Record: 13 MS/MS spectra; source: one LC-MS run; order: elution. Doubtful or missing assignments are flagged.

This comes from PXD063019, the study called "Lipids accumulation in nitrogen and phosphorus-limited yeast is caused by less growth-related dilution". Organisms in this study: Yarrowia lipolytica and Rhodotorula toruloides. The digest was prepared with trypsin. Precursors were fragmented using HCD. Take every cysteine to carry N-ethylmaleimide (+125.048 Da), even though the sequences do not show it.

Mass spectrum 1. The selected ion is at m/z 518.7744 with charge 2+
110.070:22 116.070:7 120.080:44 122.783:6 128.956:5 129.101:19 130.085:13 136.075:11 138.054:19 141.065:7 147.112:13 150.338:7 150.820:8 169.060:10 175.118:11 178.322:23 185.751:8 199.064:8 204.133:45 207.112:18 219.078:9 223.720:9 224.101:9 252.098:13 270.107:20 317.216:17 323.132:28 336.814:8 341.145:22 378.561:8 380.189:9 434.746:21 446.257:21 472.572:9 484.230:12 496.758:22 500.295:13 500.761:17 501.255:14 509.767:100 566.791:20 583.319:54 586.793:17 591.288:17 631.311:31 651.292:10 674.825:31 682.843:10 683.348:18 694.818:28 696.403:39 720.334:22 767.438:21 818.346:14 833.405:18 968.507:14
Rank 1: no reliable match

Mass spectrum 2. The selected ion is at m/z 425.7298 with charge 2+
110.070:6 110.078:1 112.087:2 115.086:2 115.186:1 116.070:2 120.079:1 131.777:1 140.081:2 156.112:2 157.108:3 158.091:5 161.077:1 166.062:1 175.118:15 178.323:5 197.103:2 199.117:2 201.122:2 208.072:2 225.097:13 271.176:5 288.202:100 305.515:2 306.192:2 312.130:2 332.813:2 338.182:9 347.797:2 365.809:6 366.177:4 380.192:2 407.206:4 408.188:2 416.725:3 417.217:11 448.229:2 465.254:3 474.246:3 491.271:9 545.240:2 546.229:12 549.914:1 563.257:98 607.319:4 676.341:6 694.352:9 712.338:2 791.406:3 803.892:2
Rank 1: RSFGDLR - 0.85
Mass error: -0.8 ppm
Share of listed intensity explained: 72%
Ion assignments: y2 = 288.202 | b5 = 563.257 | y1 = 175.118 | b5-NH3 = 546.229 | p-NH3²⁺ = 417.217 | y6 = 694.352 | b6 = 676.341 | y2-NH3 = 271.176 | y1-NH3 = 158.091 | y5 = 607.319 | y1-H2O = 157.108 | p-H2O²⁺ = 416.725 | b4 = 448.229 | R-NH3 immonium = 112.087 | F immonium = 120.079

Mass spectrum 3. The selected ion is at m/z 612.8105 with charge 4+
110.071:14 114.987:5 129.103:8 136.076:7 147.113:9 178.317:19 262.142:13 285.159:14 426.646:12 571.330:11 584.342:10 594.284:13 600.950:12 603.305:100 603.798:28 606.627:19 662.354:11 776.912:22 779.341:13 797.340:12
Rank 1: unassigned

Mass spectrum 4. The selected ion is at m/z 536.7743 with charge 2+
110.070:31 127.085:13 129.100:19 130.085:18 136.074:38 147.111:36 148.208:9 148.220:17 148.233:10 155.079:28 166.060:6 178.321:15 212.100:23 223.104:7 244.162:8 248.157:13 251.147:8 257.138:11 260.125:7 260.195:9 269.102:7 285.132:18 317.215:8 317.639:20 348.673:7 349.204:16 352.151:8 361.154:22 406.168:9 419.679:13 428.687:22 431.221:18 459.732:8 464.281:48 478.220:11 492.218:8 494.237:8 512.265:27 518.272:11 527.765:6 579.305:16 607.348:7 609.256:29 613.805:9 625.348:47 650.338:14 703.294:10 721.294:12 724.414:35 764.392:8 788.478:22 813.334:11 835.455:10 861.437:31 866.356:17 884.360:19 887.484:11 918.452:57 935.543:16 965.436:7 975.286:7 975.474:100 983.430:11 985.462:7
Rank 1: not identified

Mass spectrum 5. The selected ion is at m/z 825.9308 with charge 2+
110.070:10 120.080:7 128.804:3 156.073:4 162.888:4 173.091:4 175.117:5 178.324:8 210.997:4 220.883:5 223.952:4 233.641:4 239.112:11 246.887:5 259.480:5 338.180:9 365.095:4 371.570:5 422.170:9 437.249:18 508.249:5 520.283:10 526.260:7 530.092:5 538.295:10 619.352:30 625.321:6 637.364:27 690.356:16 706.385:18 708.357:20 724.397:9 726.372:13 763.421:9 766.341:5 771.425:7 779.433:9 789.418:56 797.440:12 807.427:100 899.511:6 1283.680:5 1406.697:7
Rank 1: no reliable match

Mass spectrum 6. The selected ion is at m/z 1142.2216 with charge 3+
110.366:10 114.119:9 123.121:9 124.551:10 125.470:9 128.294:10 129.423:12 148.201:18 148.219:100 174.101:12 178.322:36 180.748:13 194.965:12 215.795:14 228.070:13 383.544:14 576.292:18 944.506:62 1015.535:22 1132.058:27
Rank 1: unidentified

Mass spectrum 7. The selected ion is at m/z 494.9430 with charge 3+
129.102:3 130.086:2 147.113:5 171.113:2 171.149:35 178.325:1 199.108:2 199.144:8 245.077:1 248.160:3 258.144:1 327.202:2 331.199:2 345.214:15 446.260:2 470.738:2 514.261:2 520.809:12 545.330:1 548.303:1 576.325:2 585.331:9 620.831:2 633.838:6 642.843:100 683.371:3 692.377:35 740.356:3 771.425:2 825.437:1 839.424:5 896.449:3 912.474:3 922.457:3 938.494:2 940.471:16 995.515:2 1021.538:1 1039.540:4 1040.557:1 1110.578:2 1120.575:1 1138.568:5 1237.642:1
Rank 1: no confident match

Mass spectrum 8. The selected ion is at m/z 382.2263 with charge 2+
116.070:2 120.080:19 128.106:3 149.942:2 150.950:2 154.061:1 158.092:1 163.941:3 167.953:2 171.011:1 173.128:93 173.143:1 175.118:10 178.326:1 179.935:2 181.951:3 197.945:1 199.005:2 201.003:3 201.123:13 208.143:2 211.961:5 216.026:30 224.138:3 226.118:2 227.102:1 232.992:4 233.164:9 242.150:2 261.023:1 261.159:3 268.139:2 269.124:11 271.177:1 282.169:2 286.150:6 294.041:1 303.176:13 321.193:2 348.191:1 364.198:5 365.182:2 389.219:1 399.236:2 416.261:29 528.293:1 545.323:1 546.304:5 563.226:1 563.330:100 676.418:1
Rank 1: SLFAGLR - 0.45
Ion assignments: y5 = 563.330 | a2 = 173.128 | y4 = 416.261 | F immonium = 120.080 | b2 = 201.123 | y1 = 175.118 | LF-CO internal = 233.164 | y5-NH3 = 546.304 | LF internal = 261.159 | AGL internal = 242.150 | y5²⁺ = 282.169 | y4-NH3 = 399.236 | y6 = 676.418 | y1-NH3 = 158.092 | LFAG internal = 389.219 | b3 = 348.191 | y2-NH3 = 271.177

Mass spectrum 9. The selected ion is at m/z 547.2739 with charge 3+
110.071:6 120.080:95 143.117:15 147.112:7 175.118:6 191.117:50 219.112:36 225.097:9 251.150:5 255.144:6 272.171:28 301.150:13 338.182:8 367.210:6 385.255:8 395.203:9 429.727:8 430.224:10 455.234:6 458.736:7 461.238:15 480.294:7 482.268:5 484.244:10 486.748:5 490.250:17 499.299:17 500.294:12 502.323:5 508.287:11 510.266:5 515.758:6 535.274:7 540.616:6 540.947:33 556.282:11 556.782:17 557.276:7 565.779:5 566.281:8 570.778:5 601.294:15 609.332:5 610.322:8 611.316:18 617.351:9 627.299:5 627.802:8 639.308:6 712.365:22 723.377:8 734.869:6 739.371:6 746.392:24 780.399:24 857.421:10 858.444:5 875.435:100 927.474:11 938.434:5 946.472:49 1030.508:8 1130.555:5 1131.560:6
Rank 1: unassigned
Several fragments fit a peptide of similar m/z: FAEEDELLK [z=2] - y1 = 147.112 | b2 = 219.112 | y4 = 502.323 | y5 = 617.351 | y6 = 746.392 | y7 = 875.435 | y8 = 946.472

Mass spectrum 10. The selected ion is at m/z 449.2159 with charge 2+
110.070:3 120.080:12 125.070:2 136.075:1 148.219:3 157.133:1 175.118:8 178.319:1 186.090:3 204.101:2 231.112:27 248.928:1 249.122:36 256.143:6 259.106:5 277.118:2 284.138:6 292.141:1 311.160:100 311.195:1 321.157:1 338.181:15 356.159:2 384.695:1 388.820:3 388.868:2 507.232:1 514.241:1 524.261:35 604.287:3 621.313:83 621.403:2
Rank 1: unknown

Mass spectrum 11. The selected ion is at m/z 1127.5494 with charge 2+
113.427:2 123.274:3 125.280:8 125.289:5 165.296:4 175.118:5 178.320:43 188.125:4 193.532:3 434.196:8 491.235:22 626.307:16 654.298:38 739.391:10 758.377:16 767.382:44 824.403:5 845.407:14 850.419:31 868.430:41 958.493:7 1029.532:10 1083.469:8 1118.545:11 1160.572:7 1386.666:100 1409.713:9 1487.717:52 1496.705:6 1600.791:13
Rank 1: no confident match

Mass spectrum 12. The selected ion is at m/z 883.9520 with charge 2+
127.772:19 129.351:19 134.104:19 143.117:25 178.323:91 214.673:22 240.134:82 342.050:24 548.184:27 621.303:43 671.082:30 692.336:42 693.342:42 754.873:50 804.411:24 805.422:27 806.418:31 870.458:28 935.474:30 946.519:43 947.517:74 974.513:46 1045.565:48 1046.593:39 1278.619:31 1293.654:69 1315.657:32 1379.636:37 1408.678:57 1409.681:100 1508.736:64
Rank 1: not identified

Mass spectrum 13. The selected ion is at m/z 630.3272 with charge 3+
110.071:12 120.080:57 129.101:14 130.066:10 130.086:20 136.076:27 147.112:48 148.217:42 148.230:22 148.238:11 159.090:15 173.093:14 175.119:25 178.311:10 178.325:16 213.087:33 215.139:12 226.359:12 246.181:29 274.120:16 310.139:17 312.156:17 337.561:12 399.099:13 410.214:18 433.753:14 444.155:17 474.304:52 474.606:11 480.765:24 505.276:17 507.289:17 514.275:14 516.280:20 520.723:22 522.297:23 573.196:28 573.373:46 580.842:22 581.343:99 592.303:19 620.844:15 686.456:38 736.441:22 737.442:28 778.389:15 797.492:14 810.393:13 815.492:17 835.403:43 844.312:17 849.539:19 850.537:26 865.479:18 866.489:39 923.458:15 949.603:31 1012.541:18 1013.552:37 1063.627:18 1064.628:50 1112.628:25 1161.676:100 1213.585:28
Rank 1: unassigned
Several fragments fit a peptide of similar m/z: CSGAELVSLVR [z=2] - y1 = 175.119 | b4 = 444.155 | y4 = 474.304 | b5 = 573.196 | y5 = 573.373 | y6 = 686.456